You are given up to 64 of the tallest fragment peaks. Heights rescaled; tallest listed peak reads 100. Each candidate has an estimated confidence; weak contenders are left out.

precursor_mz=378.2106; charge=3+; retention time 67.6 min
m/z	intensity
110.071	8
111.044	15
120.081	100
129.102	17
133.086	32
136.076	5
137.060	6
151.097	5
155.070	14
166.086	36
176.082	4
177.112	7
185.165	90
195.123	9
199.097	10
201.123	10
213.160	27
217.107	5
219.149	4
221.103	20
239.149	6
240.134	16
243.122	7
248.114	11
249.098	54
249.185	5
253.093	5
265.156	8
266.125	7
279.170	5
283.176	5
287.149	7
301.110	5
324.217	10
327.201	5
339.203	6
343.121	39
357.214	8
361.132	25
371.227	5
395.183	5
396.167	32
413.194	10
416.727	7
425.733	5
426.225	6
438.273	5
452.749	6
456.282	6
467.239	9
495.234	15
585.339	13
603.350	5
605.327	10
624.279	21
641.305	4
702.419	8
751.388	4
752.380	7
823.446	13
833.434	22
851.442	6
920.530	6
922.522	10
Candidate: QHFVEKVVF
Probability: 0.99
Chemical formula: C55H81N13O13 | Theoretical neutral mass: 1131.6077 Da | Observed mass: 1131.610 Da
Peak identities: 110.07: imm. H; 120.08: imm. F; 166.09: y1; 248.11: b2-H2O; 249.10: b2-NH3; 265.16: y2; 266.13: b2; 339.20: internal-VEK-H2O; 357.21: internal-VEK; 395.18: b3-H2O; 396.17: b3-NH3; 413.19: b3; 425.73: b7-H2O++; 426.23: b7-NH3++; 456.28: internal-VEKV; 495.23: b4-NH3; 603.35: y5-H2O; 624.28: b5-NH3; 641.31: b5; 702.42: y6-H2O; 751.39: b6-H2O; 752.38: b6-NH3; 851.44: b7-NH3

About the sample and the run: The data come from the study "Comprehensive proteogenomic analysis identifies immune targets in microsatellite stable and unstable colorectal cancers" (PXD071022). The sample was taken from Homo sapiens. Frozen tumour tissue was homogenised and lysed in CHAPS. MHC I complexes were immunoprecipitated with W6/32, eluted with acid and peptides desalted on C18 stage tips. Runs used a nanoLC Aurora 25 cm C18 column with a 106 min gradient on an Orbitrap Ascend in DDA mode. Experimental condition: material: primary tumor tissue (colon); clinical group: colorectal adenocarcinoma; extract: HLA class I peptides (W6/32 immunoprecipitation). Keep in mind that nobody digested this sample with a protease before measuring it. Recorded on Orbitrap Ascend.